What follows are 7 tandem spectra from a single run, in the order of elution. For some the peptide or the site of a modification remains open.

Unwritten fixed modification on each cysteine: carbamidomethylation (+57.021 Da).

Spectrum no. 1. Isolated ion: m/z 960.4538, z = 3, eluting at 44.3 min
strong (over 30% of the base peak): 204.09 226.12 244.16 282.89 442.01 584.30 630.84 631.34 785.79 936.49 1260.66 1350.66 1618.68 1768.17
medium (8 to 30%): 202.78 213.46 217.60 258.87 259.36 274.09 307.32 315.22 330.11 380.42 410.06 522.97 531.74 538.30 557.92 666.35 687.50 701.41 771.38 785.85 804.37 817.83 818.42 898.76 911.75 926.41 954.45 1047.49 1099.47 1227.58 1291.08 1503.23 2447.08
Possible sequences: {"GQIEDKADVDMDTEAPQVSHKPGGEPK selected as M+1": "toss-up"}
Ion assignments: 244.16 y2 +PK, 584.30 y6, 936.49 y9 +SHK, 1260.66 y12 +PQV, 630.84 y12 2+, 666.35 y13 2+ +A, 1618.68 b15, 954.45 prec-NH3 3+, 631.34 y12 2+ isotope

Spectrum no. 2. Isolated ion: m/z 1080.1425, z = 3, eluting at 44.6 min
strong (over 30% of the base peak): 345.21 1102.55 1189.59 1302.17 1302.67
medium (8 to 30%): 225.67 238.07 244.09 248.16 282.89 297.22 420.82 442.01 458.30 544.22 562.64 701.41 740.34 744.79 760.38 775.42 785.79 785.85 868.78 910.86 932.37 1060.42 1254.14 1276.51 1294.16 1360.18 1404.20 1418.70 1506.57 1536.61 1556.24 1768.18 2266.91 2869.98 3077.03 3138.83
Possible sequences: {"MQREEEEQTDETANETQSPTETDTLPTK": "very likely"}
Mods: none
Bond coverage: 11 of 27
Protein: Zinc finger protein 185 with LIM domain (znf185, A0A671VRK1)
Protein positions: 766-793
Protein's organism: Sparus aurata
Ion assignments: 248.16 y2 +TK, 345.21 y3 +P, 458.30 y4 +L, 775.42 y7 +TDT, 1102.55 y10 +PTE, 1189.59 y11 +S, 1418.70 y13 +TQ, 932.37 b7, 1060.42 b8 +Q, 1276.51 b10 +TD, 1506.57 b12 +ET, 910.86 b15 2+ +ANE, 744.79 b12-H2O 2+, 544.22 PTETD internal

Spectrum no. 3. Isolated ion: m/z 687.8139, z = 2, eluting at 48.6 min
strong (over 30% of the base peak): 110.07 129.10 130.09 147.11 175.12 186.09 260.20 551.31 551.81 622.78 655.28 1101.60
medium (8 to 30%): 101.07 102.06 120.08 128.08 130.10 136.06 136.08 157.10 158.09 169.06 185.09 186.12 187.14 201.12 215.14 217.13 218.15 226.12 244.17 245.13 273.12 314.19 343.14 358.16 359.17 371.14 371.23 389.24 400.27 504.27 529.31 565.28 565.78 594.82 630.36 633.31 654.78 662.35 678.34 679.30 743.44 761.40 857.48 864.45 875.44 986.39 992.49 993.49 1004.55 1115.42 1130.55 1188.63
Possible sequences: {"CN(-nh3)LENKEDELK": "likely"}
Ion assignments: 147.11 y1 +K, 260.20 y2 +L, 389.24 y3 +E, 504.27 y4 +D, 633.31 y5 +E, 761.40 y6 +K, 875.44 y7 +N, 371.14 b3 +CN(-nh3)L, 986.39 b8, 129.10 y1-H2O, 130.09 y1-NH3, 371.23 y3-H2O, 343.14 a3, 679.30 prec-NH3 2+, 358.16 DEL internal, 102.06 imm(E)

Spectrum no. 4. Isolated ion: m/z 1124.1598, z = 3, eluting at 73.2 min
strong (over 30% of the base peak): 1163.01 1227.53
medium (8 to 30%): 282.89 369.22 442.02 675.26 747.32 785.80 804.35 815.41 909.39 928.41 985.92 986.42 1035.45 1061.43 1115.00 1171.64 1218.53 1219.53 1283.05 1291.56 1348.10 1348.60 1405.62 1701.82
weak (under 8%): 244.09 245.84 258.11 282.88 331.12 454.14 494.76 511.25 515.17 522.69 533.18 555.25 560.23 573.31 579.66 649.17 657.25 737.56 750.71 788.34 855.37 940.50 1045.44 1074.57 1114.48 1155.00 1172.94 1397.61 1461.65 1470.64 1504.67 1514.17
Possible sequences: {"AASDSQDLQEPSAVDFTNPRDTDSTQESSDR selected as M+1": "very likely"}
Mods: none
Bond coverage: 12 of 30
Protein: Interleukin 16 (IL16, A0A671TQB0)
Protein positions: 1291-1321
Protein's organism: Sparus aurata
Ion assignments: 909.39 y8, 747.32 y13 2+, 804.35 y14 2+ +N, 928.41 y16 2+ +FT, 985.92 y17 2+ +D, 1035.45 y18 2+ +V, 1114.48 y20 2+ +SA, 1163.01 y21 2+ +P, 1227.53 y22 2+ +E, 1291.56 y23 2+ +Q, 1348.10 y24 2+ +L, 1405.62 y25 2+ +D, 560.23 b6, 675.26 b7 +D, 788.34 b8 +L, 1045.44 b10 +QE, 1218.53 y22-H2O 2+, 1283.05 y23-NH3 2+, 657.25 b7-H2O, 244.09 QD internal, 258.11 QE internal, 331.12 DSQ internal, 986.42 y17 2+ isotope, 1348.60 y24 2+ isotope

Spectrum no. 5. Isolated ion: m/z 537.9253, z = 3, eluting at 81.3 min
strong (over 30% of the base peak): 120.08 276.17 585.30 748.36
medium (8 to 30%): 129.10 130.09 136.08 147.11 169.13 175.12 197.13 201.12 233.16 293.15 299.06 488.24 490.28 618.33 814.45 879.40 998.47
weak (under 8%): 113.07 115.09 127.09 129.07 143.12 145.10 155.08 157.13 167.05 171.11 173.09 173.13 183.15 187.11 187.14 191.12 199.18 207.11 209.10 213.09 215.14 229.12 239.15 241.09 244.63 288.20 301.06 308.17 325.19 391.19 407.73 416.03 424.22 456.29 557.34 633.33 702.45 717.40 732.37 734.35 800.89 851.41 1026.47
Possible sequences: {"VRYVDDMFPPDTR selected as M+1": "near certain"}
Mods: none
Bond coverage: 8 of 12
Protein: Zgc:136872 (LOC115565930, A0A671WMB8)
Protein positions: 83-95
Protein's organism: Sparus aurata
Ion assignments: 175.12 y1 +R, 276.17 y2 +T, 391.19 y3 +D, 488.24 y4 +P, 244.63 y4 2+, 585.30 y5 +P, 293.15 y5 2+, 732.37 y6 +F, 633.33 b5, 748.36 b6 +D, 879.40 b7 +M, 1026.47 b8 +F, 239.15 b2-NH3, 120.08 b2-NH3 2+, 851.41 a7, 998.47 a8, 213.09 PD internal, 136.08 imm(Y)

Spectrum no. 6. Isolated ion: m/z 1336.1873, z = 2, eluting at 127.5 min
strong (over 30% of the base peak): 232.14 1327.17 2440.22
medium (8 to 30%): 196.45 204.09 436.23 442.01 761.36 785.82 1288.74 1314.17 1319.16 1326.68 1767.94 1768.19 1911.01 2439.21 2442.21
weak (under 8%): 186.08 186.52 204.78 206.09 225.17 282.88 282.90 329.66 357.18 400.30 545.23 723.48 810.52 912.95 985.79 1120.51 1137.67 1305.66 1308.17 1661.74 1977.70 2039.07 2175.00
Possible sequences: {"RLLNLLSQAQTASGPMVEQASQDGR selected as M+1": "very likely"}
Mods: none
Bond coverage: 7 of 24
Protein: Apolipoprotein A-II (apoa2, A0A671WM58)
Protein positions: 76-100
Protein's organism: Sparus aurata
Ion assignments: 232.14 y2 +GR, 761.36 y7, 1120.51 y10 +MVE, 1661.74 y16, 723.48 b6, 810.52 b7 +S, 1137.67 b10 +QAQ, 2439.21 b23, 545.23 y5-NH3, 1326.68 prec-H2O 2+, 1327.17 prec-NH3 2+, 357.18 VEQ internal, 2440.22 b23 isotope

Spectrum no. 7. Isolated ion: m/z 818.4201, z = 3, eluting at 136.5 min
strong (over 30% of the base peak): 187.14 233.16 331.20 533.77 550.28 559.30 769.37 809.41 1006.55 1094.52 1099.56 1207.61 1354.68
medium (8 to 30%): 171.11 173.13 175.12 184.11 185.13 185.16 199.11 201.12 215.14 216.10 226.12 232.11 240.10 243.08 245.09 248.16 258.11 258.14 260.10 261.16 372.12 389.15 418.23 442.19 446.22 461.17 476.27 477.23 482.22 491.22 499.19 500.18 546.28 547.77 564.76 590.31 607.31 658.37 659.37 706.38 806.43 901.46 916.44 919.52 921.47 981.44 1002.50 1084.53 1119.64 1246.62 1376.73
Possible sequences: none found

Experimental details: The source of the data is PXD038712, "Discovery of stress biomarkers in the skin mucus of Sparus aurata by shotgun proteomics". Species: Sparus aurata. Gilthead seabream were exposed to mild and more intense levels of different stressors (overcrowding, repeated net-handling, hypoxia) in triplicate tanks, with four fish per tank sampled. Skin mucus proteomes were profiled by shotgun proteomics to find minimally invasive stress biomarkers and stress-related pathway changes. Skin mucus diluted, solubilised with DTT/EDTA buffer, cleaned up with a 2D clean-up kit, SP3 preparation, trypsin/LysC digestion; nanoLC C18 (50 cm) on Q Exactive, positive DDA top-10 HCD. Experimental condition: material: skin mucus; treatment: hypoxia. The digestion used trypsin. Spectrometer: Q Exactive.